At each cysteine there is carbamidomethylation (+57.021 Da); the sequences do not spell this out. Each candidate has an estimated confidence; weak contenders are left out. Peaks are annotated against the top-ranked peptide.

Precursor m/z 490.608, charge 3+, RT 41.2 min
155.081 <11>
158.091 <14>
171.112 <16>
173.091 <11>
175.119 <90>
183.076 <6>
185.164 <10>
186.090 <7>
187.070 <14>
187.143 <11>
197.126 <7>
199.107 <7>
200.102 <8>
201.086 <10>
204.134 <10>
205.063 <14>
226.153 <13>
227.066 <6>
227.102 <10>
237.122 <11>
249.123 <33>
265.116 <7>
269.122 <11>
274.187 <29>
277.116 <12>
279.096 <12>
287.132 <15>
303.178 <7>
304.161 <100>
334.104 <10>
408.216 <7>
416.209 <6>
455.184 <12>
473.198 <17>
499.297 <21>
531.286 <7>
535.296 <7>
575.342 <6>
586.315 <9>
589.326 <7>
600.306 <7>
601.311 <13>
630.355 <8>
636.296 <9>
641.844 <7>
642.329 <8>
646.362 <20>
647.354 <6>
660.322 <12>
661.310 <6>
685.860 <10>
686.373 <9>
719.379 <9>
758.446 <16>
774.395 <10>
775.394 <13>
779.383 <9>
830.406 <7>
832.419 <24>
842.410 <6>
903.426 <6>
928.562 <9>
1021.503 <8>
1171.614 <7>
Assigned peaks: y1 = 175.119; y2 = 274.187; y4-NH3 = 499.297; y6 = 758.446; b2 = 171.112; y1-NH3 = 158.091; y12^2+ = 685.860; y8 = 928.562; y10^2+ = 586.315; y5 = 630.355; y11-NH3^2+ = 641.844
Peptide call: VAQDQGIKNLEVR
Posterior probability: 99%
Modifications: none | Explained intensity: 26% | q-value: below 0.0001 | Protein match: Small ribosomal subunit protein uS11 (rpsK, Q1LI61) | Protein positions: 77-89 | Taxon: Cupriavidus metallidurans | Observed mass: 1468.802 Da | Order not fixed by the main ion series: D4-Q5, G6-I7, N9-E11

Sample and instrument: organism=Cupriavidus metallidurans CH34. The sample: medium: Tris-buffered mineral salt medium with sodium gluconate. For digestion, trypsin was used. Spectra were recorded on Orbitrap Exploris 480 using HCD fragmentation.